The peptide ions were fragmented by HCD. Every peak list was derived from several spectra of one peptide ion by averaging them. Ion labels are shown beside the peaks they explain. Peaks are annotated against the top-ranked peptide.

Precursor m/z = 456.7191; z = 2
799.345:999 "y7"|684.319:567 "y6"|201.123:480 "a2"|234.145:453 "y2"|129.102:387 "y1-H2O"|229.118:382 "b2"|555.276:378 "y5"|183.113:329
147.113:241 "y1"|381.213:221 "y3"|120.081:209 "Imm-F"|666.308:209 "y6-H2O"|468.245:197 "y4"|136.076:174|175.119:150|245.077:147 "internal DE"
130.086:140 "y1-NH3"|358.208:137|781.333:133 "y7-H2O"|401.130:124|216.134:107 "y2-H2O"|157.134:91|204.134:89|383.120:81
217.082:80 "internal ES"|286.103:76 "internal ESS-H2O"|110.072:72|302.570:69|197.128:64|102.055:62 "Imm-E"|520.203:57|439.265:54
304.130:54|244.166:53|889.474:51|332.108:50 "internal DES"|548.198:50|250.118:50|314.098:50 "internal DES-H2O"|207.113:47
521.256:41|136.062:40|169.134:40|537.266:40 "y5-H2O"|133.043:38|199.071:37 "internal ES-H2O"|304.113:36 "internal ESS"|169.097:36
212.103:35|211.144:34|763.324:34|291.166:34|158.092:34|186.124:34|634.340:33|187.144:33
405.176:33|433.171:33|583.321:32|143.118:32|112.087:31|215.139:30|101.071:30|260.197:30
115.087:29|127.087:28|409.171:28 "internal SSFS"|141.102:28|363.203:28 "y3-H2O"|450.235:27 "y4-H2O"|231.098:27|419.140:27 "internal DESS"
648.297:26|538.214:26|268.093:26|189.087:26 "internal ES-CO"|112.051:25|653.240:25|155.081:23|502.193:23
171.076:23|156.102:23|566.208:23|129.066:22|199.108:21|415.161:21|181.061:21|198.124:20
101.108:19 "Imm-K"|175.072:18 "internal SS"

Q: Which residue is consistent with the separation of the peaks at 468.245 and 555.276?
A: The difference is 87.031, which corresponds to serine (S), residue mass 87.032.

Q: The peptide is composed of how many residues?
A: Length: 8 residues.

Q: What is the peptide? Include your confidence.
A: LDESSFSK
How sure: confident, 99%

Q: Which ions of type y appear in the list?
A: y1, y2, y3, y4, y5, y6 and y7.